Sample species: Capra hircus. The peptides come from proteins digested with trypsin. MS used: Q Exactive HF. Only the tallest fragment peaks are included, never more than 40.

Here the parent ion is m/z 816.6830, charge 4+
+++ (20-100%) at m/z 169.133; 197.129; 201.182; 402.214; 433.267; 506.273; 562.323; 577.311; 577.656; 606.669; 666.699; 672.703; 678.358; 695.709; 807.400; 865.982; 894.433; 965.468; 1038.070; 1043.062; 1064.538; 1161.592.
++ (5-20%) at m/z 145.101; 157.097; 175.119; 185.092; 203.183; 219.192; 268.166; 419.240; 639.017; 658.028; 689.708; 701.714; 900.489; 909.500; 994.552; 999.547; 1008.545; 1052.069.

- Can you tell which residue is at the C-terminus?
  R (arginine).

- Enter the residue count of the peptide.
  The peptide is 25 residues long.

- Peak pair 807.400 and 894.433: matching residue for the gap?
  Measured gap 87.033 versus residue mass 87.032: a match to serine (S).

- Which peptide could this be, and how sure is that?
  1. (itraq8)-QEK(itraq8)EPARPADSPTSPVASETASPFR - 0.99

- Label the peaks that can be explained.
    157.097 int SP-CO
  169.133 int PV-CO
  175.119 y1+
  185.092 int SP
  197.129 int PV
  268.166 int PVA
  402.214 y3-NH3+
  419.240 y3+
  433.267 b1+
  506.273 y4+
  577.311 y5+
  577.656 b10+++
  606.669 b11+++
  639.017 b12+++
  672.703 b13+++
  678.358 y6+
  701.714 b14+++
  807.400 y7+
  865.982 b10++
  894.433 y8+
  900.489 b11-H2O++
  909.500 b11++
  965.468 y9+
  999.547 b13-H2O++
  1008.545 b13++
  1043.062 b14-H2O++
  1052.069 b14++
  1064.538 y10+
  1161.592 y11+

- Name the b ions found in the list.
  b1, b10, b11, b12, b13 and b14.